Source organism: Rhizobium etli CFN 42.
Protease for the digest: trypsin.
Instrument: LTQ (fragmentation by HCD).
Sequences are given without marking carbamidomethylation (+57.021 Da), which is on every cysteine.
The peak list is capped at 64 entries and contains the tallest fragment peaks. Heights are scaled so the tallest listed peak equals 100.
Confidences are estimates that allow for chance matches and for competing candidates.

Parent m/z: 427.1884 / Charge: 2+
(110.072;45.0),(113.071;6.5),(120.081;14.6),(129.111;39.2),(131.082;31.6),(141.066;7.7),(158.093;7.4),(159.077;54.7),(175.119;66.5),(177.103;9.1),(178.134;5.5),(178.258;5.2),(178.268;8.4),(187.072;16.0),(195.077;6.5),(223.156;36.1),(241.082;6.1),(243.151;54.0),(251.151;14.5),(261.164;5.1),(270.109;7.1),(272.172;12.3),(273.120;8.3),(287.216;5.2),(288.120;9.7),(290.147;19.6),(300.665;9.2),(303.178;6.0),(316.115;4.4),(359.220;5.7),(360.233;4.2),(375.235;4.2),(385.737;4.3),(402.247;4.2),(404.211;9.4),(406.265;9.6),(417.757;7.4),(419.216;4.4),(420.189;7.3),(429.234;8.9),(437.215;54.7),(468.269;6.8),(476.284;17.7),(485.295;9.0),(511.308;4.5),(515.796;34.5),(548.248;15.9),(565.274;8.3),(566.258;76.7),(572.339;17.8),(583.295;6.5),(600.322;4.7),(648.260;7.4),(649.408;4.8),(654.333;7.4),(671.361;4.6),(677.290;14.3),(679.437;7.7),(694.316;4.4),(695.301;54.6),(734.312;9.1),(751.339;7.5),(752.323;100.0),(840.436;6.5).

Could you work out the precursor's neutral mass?
852.362 Da, i.e. (m/z − 1.00728) × 2.

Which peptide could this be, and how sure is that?
TGEQ(deam)FDR
Confidence: confident, 99%

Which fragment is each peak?
| m/z | ion |
|---|---|
| 120.081 | imm F |
| 131.082 | a(2)+ |
| 141.066 | b(2)-H2O+ |
| 158.093 | y(1)-NH3+ |
| 159.077 | b(2)+ |
| 175.119 | y(1)+ |
| 187.072 | int GE |
| 270.109 | b(3)-H2O+ |
| 273.120 | y(2)-NH3+ |
| 288.120 | b(3)+ |
| 290.147 | y(2)+ |
| 316.115 | int GEQ(deam) |
| 420.189 | y(3)-NH3+ |
| 437.215 | y(3)+ |
| 548.248 | y(4)-H2O+ |
| 566.258 | y(4)+ |
| 677.290 | y(5)-H2O+ |
| 695.301 | y(5)+ |
| 734.312 | y(6)-H2O+ |
| 752.323 | y(6)+ |

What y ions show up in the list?
y1, y2, y3, y4, y5 and y6.